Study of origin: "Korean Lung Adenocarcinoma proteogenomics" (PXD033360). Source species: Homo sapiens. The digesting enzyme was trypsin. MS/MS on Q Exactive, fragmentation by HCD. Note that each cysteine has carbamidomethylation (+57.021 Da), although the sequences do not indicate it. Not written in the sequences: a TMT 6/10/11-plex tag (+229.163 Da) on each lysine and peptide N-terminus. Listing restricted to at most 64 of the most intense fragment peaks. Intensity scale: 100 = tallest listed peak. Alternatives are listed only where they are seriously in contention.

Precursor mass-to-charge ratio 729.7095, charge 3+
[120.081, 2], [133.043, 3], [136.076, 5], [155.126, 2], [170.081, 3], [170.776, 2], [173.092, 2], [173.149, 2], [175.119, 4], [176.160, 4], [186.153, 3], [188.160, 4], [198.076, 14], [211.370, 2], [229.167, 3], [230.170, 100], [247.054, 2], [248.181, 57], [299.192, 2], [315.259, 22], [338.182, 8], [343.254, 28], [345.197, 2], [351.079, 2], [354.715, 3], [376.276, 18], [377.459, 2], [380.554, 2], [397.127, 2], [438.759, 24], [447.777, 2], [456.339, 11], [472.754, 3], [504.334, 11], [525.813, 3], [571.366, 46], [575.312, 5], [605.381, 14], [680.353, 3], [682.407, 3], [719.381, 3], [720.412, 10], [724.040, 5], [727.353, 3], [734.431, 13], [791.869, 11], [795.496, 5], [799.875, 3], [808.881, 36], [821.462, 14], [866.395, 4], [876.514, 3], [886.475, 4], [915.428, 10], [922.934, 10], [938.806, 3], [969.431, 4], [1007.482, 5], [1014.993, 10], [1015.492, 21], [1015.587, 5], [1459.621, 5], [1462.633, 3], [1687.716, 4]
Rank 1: ILDYSCSQDRDTQK
Probability correct: 99%
Modified residues: only the fixed ones
Chemical formula: C86[13C]8H153N23[15N]2O32S
Theoretical neutral mass: 2186.1043 Da
Precursor mass error: +1.1 ppm
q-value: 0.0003
From protein: Ubiquitin carboxyl-terminal hydrolase 9X (USP9X, Q93008)
Position in protein: 535-548
Protein's organism: Homo sapiens
Precursor neutral mass: 2186.107 Da
Stretches of unproven order: C6-D9
Matched peaks: {"tag ion": 230.170, "b3+": 571.366, "y11++": 808.881, "b1+": 343.254, "y5++": 438.759, "a1+": 315.259, "y1+": 376.276, "y3+": 605.381, "b5+": 821.462, "b4+": 734.431, "y2+": 504.334, "b11++": 791.869, "b2+": 456.339, "y4+": 720.412, "y13++": 922.934, "parent-NH3+++": 724.040, "Imm-Y": 136.076, "y12++": 866.395, "y11-H2O++": 799.875, "y5+": 876.514, "y10++": 727.353, "Imm-C(cam)": 133.043}